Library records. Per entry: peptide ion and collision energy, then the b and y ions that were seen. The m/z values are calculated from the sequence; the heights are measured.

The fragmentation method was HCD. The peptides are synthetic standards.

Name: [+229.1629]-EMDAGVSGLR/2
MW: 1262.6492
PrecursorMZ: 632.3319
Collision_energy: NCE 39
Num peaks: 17
175.119 74 y1
288.203 10 y2
345.224 4 y3
359.213 36 b1
432.257 6 y4
490.253 12 b2
531.325 2 y5
588.346 7 y6
605.280 66 b3
659.383 100 y7
676.317 15 b4
733.339 64 b5
774.410 10 y8
832.407 19 b6
905.451 19 y9
919.439 11 b7
976.461 16 b8

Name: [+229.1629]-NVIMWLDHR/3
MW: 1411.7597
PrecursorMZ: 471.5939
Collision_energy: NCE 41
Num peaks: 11
156.593 2 y2²⁺
175.119 32 y1
312.178 87 y2
344.213 71 b1
427.205 7 y3
443.282 100 b2
540.289 11 y4
556.366 46 b3
687.406 14 b4
726.368 12 y5
857.409 6 y6

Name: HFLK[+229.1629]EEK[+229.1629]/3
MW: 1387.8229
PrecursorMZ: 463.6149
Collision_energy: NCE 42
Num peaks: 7
285.135 100 b2
376.276 57 y1
496.313 47 y4²⁺
505.318 49 y2
552.855 96 y5²⁺
626.389 69 y6²⁺
634.361 46 y3

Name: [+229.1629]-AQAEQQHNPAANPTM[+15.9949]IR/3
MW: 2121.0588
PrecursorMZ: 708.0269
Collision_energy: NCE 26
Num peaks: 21
493.758 5 y9²⁺
511.764 20 b7²⁺
550.779 4 y10²⁺
568.786 100 b8²⁺
617.312 3 b9²⁺
619.309 7 y11²⁺
629.346 3 b4
633.339 6 y5
652.831 7 b10²⁺
688.349 8 b11²⁺
745.371 10 b12²⁺
747.382 5 y6
757.404 3 b5
818.419 5 y7
885.463 9 b6
889.456 2 y8
917.939 1 b15²⁺
986.509 43 y9
1022.522 3 b7
1100.552 8 y10
1136.565 2 b8

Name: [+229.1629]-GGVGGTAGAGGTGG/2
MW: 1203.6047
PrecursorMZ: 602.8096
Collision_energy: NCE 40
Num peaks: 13
133.061 21 y2
234.108 13 y3
287.192 8 b1
344.213 15 b2
443.282 33 b3
500.303 26 b4
557.324 38 b5
658.372 82 b6
729.409 43 b7
786.431 100 b8
857.468 27 b9
914.489 18 b10
971.511 9 b11

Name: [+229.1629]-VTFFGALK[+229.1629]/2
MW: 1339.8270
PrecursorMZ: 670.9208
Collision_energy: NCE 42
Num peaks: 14
329.239 100 b1
376.276 89 y1
430.286 73 b2
489.360 45 y2
560.397 24 y3
577.355 47 b3
617.418 65 y4
724.423 32 b4
764.487 56 y5
781.445 42 b5
852.482 44 b6
911.555 28 y6
965.566 17 b7
1012.603 43 y7

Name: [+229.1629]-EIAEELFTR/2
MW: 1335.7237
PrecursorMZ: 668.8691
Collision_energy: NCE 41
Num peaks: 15
175.119 56 y1
276.167 10 y2
359.213 56 b1
423.235 7 y3
472.297 29 b2
536.319 32 y4
543.334 31 b3
665.362 23 y5
672.377 53 b4
794.404 7 y6
801.419 100 b5
865.441 20 y7
914.503 34 b6
978.525 29 y8
1061.572 5 b7